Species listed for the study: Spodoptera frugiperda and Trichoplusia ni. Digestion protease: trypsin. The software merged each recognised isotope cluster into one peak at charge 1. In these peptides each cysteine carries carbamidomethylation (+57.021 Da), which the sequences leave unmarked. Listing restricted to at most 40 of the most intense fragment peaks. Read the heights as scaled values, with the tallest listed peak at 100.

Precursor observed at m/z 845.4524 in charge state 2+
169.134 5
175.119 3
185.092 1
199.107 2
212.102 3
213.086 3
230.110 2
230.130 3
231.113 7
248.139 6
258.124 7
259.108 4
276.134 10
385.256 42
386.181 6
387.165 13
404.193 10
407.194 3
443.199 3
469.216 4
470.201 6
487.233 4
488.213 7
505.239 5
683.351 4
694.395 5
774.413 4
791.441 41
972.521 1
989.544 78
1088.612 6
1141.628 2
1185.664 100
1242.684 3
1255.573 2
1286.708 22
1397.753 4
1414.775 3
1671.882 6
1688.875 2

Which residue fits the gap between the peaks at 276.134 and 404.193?
Here the gap is 128.059, a match for glutamine (Q) with its residue mass of 128.059.

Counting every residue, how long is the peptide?
The peptide is 15 residues long.

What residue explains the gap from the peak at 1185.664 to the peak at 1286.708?
The spacing of 101.044 matches threonine (T), whose residue mass is 101.048.

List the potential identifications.
- QFQTPVPTPPPDPIR (99%)

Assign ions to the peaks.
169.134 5 unknown
175.119 3 y1
185.092 1 int. PD-CO
199.107 2 int. TP
212.102 3 unknown
213.086 3 int. PD
230.110 2 unknown
230.130 3 unknown
231.113 7 unknown
248.139 6 a2
258.124 7 b2-H2O
259.108 4 b2-NH3
276.134 10 b2
385.256 42 y3
386.181 6 b3-H2O
387.165 13 b3-NH3
404.193 10 b3
407.194 3 int. PPPD
443.199 3 unknown
469.216 4 unknown
470.201 6 unknown
487.233 4 b4-H2O
488.213 7 b4-NH3
505.239 5 b4
683.351 4 b6-H2O
694.395 5 y6
774.413 4 y7-NH3
791.441 41 y7
972.521 1 y9-NH3
989.544 78 y9
1088.612 6 y10
1141.628 2 unknown
1185.664 100 y11
1242.684 3 unknown
1255.573 2 unknown
1286.708 22 y12
1397.753 4 y13-NH3
1414.775 3 y13
1671.882 6 unknown
1688.875 2 unknown

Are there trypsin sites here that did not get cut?
No missed sites.

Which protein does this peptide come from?
Tyrosine-protein kinase (LOC118265816, A0A9R0CZD3, Spodoptera frugiperda), residues 29 to 43 (shared; other genes: 1).